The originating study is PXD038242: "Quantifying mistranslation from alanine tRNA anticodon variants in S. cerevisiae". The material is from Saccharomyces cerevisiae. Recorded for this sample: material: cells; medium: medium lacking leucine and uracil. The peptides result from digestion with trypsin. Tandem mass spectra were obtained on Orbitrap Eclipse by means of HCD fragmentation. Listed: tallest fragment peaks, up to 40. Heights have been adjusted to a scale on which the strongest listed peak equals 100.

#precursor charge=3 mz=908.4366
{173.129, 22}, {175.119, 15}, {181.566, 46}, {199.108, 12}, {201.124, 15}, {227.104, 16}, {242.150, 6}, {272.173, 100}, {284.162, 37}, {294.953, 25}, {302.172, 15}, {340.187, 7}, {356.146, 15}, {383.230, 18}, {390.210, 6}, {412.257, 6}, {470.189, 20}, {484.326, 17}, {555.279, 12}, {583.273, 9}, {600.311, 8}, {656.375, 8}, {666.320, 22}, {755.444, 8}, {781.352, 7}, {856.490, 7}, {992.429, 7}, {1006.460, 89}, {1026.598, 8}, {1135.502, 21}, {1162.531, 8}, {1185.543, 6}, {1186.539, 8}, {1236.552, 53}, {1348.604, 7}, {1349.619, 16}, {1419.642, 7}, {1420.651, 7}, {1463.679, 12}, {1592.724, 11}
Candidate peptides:
#1 SLTVPELTQQMFDAK(ac)NMM(ox)AAADPR (confidence 45%)
#2 SLTVPELTQQMFDAK(ac)NM(ox)MAAADPR (confidence 45%)
Species: Saccharomyces cerevisiae; Observed mass: 2722.288 Da
Matched peaks, taking the likeliest candidate: 175.119: y1, 272.173: y2, 600.311: y6, 992.429: y9, 1162.531: y10, 1348.604: y12, 201.124: b2, 302.172: b3, 284.162: b3-18, 383.230: b4-18, 173.129: a2, 340.187: internal PEL